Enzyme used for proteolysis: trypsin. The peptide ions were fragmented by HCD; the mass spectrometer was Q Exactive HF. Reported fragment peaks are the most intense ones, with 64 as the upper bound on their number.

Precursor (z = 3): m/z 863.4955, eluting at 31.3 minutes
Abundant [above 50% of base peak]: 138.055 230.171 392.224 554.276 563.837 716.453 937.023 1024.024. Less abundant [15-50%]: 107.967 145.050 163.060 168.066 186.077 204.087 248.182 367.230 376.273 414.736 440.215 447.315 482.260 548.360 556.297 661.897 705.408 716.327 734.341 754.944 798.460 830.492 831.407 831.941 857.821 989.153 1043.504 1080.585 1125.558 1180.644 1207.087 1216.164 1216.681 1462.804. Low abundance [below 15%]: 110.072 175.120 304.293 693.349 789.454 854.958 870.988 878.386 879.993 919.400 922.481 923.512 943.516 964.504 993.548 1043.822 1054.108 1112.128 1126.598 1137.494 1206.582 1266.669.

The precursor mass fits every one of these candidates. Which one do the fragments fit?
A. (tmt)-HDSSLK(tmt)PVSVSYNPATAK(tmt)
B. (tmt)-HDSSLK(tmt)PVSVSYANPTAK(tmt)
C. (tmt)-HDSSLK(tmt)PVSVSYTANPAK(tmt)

A

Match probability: 99%
Fragment annotation: 110.07 = immonium H, 230.17 = whole tag, 367.23 = b1, 376.27 = y1, 447.32 = y2, 482.26 = b2, 548.36 = y3, 563.84 = b6++, 661.90 = b8++, 705.41 = b9++, 716.45 = y5, 754.94 = b10++, 789.45 = b11-H2O++, 798.46 = b11++, 830.49 = y6, 857.82 = precursor-NH3+++, 870.99 = b12-H2O++, 879.99 = b12++, 937.02 = b13++, 993.55 = y7, 1054.11 = y16++, 1080.59 = y8, 1266.67 = y10, 1462.80 = y12